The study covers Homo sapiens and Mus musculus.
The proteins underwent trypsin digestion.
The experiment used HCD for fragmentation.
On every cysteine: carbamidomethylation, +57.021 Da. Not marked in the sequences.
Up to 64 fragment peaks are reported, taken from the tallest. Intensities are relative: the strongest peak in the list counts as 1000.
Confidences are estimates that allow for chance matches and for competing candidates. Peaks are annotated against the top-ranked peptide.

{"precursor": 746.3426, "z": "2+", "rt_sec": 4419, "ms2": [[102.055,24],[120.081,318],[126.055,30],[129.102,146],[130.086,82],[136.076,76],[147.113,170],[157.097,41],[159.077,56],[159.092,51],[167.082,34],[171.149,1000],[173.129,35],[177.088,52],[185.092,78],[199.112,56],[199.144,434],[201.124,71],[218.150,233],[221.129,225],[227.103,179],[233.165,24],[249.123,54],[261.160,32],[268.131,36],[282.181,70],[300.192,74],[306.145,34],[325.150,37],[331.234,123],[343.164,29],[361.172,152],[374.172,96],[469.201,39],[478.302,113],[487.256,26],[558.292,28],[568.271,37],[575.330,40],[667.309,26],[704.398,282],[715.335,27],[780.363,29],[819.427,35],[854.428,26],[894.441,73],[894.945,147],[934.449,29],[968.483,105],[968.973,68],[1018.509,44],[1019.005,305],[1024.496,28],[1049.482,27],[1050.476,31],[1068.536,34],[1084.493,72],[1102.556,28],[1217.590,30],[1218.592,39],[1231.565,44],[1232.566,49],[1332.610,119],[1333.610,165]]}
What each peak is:
- y2 +TG, 177.088
- y4 +PS, 361.172
- b5, 469.201
- b6 +V, 568.271
- b7 +F, 715.335
- y2-18, 159.077
- y4-18, 343.164
- imm(E), 102.055
- imm(F), 120.081
- imm(W), 159.092
Peptide: NPEGAVFTWEPSTG (fair)
Neutral mass: 1490.671 Da